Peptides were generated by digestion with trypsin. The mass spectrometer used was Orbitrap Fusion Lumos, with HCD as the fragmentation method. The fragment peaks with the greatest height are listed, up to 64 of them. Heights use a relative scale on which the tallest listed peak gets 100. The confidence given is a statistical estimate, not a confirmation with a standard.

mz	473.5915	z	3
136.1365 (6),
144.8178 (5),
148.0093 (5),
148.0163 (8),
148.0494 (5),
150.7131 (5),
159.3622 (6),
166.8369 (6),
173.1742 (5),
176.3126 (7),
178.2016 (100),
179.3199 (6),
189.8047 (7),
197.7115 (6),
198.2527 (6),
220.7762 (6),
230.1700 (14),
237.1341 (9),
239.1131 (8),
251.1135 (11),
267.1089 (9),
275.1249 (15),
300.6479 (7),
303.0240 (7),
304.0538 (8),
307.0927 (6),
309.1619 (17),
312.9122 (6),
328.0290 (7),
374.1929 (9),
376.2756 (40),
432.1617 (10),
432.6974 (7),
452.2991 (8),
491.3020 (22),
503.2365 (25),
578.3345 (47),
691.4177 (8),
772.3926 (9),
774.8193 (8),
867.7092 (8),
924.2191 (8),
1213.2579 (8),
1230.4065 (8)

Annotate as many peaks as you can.
376.2756 -> y1 +K(+229.16) | 491.3020 -> y2 +D | 578.3345 -> y3 +S | 691.4177 -> y4 +L | 237.1341 -> b2 +VH | 374.1929 -> b3 +H | 503.2365 -> b4 +E | 300.6479 -> b5++ +P | 230.1700 -> intact tag

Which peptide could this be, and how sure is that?
1) VHHEPQLSDK(+229.16) | confident, 99%

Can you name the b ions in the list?
b2, b3, b4 and b5.

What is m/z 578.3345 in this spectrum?
m/z 578.3345 is due to y3, that is, the last 3 residues (SDK), charge 1+.